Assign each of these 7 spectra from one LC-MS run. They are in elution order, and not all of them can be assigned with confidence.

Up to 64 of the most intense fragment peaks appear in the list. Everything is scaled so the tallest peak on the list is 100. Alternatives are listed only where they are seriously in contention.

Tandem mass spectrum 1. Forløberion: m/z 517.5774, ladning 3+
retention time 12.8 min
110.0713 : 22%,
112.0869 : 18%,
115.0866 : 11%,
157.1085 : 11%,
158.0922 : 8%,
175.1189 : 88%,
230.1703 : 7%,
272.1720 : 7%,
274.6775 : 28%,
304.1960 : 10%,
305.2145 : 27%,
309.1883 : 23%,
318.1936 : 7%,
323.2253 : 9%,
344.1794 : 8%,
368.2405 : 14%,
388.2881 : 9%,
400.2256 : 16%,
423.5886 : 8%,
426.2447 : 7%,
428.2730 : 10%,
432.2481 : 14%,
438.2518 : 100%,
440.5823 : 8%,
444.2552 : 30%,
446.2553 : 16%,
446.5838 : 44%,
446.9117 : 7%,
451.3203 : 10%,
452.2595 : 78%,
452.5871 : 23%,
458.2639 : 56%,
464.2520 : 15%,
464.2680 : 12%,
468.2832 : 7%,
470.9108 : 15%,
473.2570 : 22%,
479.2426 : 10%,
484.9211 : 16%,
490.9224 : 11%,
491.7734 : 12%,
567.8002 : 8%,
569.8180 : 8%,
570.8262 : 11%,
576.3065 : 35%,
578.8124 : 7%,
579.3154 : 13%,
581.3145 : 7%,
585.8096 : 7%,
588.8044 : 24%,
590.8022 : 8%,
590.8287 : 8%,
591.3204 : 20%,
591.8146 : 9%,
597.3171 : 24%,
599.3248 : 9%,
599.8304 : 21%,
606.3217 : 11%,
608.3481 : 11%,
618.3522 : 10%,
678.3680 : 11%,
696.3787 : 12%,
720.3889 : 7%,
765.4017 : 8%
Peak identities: 175.1189 (y1 +R), 428.2730 (y3 +PR), 274.6775 (b2(2+) +[TMTpro]-SR), 157.1085 (y1-H2O), 158.0922 (y1-NH3), 309.1883 (b3-H3PO4(2+)), 484.9211 (precursor-H3PO4(3+)), 112.0869 (immonium R-NH3), 305.2145 (cleaved tag)
Peptide: [TMTpro]-SRS[Phospho]PSGS[Phospho]PRR (prob. 0.40); or [TMTpro]-SRSPS[Phospho]GS[Phospho]PRR (prob. 0.25); or [TMTpro]-SRS[Phospho]PS[Phospho]GSPRR (prob. 0.10); or [TMTpro]-S[Phospho]RSPSGS[Phospho]PRR (prob. 0.05)
Positional isomers that this scan does not fully resolve.

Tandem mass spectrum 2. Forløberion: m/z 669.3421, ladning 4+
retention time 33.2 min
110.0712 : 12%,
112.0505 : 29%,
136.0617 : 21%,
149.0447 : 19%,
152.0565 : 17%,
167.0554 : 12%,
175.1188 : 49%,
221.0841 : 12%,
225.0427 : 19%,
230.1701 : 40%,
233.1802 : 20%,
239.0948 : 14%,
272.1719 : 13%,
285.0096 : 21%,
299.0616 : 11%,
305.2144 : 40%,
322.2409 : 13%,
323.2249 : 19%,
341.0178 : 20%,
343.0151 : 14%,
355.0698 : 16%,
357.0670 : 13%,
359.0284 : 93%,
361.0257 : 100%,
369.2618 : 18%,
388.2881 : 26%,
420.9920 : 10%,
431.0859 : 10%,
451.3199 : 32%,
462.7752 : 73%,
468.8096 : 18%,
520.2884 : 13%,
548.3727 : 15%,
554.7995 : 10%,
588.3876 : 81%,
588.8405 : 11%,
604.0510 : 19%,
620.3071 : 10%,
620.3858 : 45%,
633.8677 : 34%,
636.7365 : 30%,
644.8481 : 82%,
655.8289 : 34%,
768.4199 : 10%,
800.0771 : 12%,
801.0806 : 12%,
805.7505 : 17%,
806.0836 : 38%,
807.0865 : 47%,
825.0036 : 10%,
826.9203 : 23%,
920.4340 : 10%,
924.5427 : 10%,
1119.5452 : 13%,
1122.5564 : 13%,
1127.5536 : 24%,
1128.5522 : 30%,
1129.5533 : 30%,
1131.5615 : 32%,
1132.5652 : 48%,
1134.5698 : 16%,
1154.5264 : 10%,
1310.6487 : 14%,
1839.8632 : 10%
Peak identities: 175.1188 (y1 +R), 924.5427 (y5), 462.7752 (y5(2+)), 520.2884 (y6(2+) +D), 369.2618 (b1(2+) +[TMTpro]-K[TMTpro]), 468.8096 (b3(2+) +AQ), 633.8677 (b6(2+) +TND), 554.7995 (y7-H3PO4(2+)), 1310.6487 (y9-H3PO4), 655.8289 (y9-H3PO4(2+)), 1839.8632 (y14-H3PO4), 920.4340 (y14-H3PO4(2+)), 826.9203 (b10-H3PO4(2+)), 644.8481 (precursor-H3PO4(4+)), 305.2144 (cleaved tag)
Peptide: [TMTpro]-K[TMTpro]AQTNDSDS[Phospho]DTESK[TMTpro]R (prob. 0.95)
Intensity explained: 27%

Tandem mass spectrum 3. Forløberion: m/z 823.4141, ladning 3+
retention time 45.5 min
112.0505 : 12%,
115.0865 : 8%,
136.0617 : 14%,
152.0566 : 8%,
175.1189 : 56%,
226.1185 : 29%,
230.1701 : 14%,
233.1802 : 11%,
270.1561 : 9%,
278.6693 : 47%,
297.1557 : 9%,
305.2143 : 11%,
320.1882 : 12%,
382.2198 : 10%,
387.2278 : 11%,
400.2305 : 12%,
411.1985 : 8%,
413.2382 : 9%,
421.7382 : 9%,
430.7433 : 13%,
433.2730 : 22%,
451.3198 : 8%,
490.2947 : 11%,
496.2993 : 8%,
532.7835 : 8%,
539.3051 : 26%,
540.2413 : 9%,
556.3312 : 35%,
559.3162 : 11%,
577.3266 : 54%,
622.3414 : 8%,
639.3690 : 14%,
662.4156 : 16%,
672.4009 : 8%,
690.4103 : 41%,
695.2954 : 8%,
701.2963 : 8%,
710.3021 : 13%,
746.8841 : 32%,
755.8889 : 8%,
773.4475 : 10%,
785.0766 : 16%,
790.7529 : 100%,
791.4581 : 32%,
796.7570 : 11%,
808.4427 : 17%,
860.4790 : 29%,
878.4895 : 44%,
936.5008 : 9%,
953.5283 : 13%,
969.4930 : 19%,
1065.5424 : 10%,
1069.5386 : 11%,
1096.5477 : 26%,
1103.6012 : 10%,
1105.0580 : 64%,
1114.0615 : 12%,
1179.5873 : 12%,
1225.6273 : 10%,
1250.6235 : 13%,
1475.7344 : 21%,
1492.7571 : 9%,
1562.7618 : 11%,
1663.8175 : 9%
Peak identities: 175.1189 (y1 +R), 556.3312 (y4 +PQR), 278.6693 (y4(2+)), 433.2730 (b1 +[TMTpro]-Q), 490.2947 (b2 +G), 577.3266 (b3 +S), 690.4103 (b4 +I), 791.4581 (b5 +T), 878.4895 (b6 +S), 1103.6012 (b8 +PQ), 539.3051 (y4-NH3), 270.1561 (y4-NH3(2+)), 639.3690 (y5-H3PO4), 320.1882 (y5-H3PO4(2+)), 413.2382 (y7-H3PO4(2+)), 953.5283 (y8-H3PO4), 1492.7571 (y13-H3PO4), 746.8841 (y13-H3PO4(2+)), 969.4930 (y18-H3PO4(2+)), 559.3162 (b3-H2O), 672.4009 (b4-H2O), 773.4475 (b5-H2O), 860.4790 (b6-H2O), 662.4156 (a4), 790.7529 (precursor-H3PO4(3+)), 226.1185 (internal PQ), 297.1557 (internal PQA), 382.2198 (internal PQR), 411.1985 (internal PQAN), 540.2413 (internal PQANE), 305.2143 (cleaved tag)
Peptide: [TMTpro]-QGSITSPQANEQSVT[Phospho]PQRR (prob. 0.99)
Intensity explained: 63%

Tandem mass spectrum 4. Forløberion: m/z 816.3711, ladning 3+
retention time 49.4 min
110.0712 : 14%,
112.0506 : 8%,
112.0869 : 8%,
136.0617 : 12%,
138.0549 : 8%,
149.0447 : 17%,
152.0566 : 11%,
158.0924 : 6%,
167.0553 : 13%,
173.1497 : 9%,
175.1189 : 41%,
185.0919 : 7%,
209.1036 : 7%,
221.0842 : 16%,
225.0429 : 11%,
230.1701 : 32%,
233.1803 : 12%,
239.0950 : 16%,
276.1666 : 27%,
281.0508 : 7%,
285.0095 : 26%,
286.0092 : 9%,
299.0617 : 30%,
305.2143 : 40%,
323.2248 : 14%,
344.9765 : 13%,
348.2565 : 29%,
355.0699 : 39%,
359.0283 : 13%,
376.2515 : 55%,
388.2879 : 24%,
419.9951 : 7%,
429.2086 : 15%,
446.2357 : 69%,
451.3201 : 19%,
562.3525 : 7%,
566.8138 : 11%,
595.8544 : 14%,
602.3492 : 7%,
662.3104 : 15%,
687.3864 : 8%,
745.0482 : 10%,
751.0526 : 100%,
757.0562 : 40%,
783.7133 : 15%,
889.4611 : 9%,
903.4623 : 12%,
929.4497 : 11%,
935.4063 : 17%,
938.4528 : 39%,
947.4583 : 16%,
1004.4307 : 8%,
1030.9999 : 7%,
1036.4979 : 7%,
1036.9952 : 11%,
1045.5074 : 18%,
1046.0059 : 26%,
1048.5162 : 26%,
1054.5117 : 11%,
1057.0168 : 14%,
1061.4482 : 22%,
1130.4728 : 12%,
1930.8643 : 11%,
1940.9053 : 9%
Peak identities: 175.1189 (y1 +R), 446.2357 (y4 +PSS), 662.3104 (y6 +SE), 935.4063 (y9 +GSE), 376.2515 (b1 +[TMTpro]-A), 602.3492 (b3 +PE), 158.0924 (y1-NH3), 429.2086 (y4-NH3), 1004.4307 (y10-H3PO4), 1061.4482 (y11-H3PO4), 595.8544 (b6-H3PO4(2+)), 348.2565 (a1), 783.7133 (precursor-H3PO4(3+)), 112.0869 (immonium R-NH3), 305.2143 (cleaved tag)
Peptide: [TMTpro]-APESK[TMTpro]S[Phospho]GS[Phospho]GSESEPSSR (prob. 0.50); or [TMTpro]-APES[Phospho]K[TMTpro]SGS[Phospho]GSESEPSSR (prob. 0.45)
Positional isomers that this scan does not fully resolve.

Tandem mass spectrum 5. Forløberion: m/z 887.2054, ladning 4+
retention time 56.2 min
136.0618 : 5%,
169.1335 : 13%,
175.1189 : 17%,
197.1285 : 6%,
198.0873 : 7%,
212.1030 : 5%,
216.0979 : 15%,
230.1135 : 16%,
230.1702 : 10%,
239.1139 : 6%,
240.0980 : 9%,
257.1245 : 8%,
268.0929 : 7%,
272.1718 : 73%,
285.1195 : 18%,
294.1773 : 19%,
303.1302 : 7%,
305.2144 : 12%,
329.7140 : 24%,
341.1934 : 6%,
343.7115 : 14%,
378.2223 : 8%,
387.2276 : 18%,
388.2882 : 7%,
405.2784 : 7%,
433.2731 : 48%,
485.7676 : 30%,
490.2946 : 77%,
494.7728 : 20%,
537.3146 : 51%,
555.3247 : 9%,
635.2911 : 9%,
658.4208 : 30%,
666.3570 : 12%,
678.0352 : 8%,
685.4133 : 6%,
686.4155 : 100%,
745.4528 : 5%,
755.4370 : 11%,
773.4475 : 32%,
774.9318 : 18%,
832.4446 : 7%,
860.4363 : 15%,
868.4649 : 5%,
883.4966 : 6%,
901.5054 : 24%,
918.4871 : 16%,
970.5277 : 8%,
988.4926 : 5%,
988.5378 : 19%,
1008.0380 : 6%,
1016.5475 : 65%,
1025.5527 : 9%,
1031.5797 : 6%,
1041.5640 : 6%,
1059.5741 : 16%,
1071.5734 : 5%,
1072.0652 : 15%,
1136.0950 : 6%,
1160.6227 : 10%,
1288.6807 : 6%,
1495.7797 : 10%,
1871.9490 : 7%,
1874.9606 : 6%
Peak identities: 175.1189 (y1 +R), 272.1718 (y2 +P), 635.2911 (y5 +PVS[Phospho]), 433.2731 (b1 +[TMTpro]-Q), 490.2946 (b2 +G), 686.4155 (b4 +PV), 773.4475 (b5 +S), 901.5054 (b6 +Q), 988.5378 (b7 +S), 1059.5741 (b8 +A), 1160.6227 (b9 +T), 1288.6807 (b10 +Q), 341.1934 (y3-H3PO4), 537.3146 (y5-H3PO4), 666.3570 (y6-H3PO4), 860.4363 (y8-H3PO4), 988.4926 (y9-H3PO4), 774.9318 (y11-H3PO4(2+)), 832.4446 (y12-H3PO4(2+)), 918.4871 (y14-H3PO4(2+)), 1016.5475 (y16-H3PO4(2+)), 755.4370 (b5-H2O), 883.4966 (b6-H2O), 970.5277 (b7-H2O), 1041.5640 (b8-H2O), 1495.7797 (b12-H2O), 405.2784 (a1), 658.4208 (a4), 745.4528 (a5), 1031.5797 (a8), 169.1335 (internal PV-CO), 197.1285 (internal PV), 198.0873 (internal SQ-H2O), 212.1030 (internal TQ-H2O), 216.0979 (internal SQ), 230.1135 (internal TQ), 257.1245 (internal QQ), 285.1195 (internal SQS-H2O), 303.1302 (internal SQS), 305.2144 (cleaved tag)
Peptide: [TMTpro]-QGPVSQSATQQPVTADK[TMTpro]QQGHEPVS[Phospho]PR (prob. 0.99)
Intensity explained: 76%

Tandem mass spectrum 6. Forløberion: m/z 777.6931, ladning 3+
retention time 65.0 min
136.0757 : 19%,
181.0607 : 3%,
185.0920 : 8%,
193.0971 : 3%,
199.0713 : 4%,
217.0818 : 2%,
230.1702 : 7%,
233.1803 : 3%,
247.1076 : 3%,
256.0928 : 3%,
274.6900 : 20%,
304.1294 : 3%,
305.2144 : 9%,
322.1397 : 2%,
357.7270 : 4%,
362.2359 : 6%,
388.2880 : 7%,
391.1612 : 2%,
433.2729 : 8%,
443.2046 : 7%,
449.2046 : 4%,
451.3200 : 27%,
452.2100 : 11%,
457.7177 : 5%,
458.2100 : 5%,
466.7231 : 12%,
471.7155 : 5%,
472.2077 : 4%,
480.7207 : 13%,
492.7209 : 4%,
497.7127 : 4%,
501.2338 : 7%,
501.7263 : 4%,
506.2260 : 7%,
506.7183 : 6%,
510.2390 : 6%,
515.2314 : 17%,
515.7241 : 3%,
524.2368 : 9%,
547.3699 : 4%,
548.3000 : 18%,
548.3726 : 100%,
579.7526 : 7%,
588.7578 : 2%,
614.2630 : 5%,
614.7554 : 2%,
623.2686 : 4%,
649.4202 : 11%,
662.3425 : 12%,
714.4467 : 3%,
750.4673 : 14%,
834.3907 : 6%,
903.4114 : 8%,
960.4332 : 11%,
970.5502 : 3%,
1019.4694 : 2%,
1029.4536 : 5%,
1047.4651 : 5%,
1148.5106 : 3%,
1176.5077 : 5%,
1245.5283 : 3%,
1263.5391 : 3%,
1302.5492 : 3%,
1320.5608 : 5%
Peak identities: 451.3200 (y1 +K[TMTpro]), 548.3726 (y2 +P), 274.6900 (y2(2+)), 649.4202 (y3 +T), 750.4673 (y4 +T), 970.5502 (y6 +GY), 362.2359 (b1 +[TMTpro]-G), 433.2729 (b2 +A), 548.3000 (b3 +D), 662.3425 (b4 +N), 834.3907 (b6 +DG), 903.4114 (b7-H3PO4), 960.4332 (b8-H3PO4), 1047.4651 (b9-H3PO4), 1176.5077 (b10-H3PO4), 1263.5391 (b11-H3PO4), 1320.5608 (b12-H3PO4), 199.0713 (internal SE-H2O), 217.0818 (internal SE), 304.1294 (internal GYT-H2O), 322.1397 (internal GYT), 136.0757 (immonium Y), 305.2144 (cleaved tag)
Peptide: [TMTpro]-GADNDGS[Phospho]GSESGYTTPK[TMTpro] (prob. 0.98)
Intensity explained: 58%

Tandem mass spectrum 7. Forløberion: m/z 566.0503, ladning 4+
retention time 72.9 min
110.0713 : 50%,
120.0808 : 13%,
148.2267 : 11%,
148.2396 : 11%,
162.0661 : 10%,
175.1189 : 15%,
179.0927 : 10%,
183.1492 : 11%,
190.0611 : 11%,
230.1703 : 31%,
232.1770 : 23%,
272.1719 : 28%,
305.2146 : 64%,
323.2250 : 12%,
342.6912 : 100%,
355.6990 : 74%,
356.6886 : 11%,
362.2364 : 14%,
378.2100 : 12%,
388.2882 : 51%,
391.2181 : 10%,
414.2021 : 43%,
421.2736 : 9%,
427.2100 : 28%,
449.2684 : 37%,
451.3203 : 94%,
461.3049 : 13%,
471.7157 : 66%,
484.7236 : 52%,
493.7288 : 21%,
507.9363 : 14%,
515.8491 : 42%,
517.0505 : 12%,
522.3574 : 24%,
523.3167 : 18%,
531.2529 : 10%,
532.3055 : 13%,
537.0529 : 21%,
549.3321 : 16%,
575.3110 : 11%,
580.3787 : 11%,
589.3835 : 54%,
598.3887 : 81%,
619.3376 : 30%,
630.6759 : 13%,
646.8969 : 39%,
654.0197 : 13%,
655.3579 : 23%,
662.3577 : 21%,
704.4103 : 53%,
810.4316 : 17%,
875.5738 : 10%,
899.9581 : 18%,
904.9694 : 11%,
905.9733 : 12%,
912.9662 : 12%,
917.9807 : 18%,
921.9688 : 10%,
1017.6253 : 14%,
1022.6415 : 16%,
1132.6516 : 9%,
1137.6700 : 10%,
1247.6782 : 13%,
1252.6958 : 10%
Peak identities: 451.3203 (y1 +K[TMTpro]), 598.3887 (y2 +F), 515.8491 (y3(2+) +K[TMTpro]), 589.3835 (y4(2+) +F), 646.8969 (y5(2+) +D), 704.4103 (y6(2+) +D), 362.2364 (b1 +[TMTpro]-G), 449.2684 (b2 +S), 580.3787 (y2-H2O), 532.3055 (b3-H3PO4), 619.3376 (b4-H3PO4), 493.7288 (b7-H3PO4(2+)), 421.2736 (a2), 810.4316 (internal DDFK[TMTpro]), 110.0713 (immonium H), 120.0808 (immonium F), 305.2146 (cleaved tag)
Peptide: [TMTpro]-GST[Phospho]SHDDFK[TMTpro]FK[TMTpro] (prob. 0.55); or [TMTpro]-GSTS[Phospho]HDDFK[TMTpro]FK[TMTpro] (prob. 0.40)
Positional isomers that this scan does not fully resolve.

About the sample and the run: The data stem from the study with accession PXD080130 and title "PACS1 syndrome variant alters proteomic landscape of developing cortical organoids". Species: Homo sapiens. Sample details: material: cortical organoids. The protease here was trypsin. The fragmentation method was HCD, and the measurements were made on Orbitrap Fusion Lumos.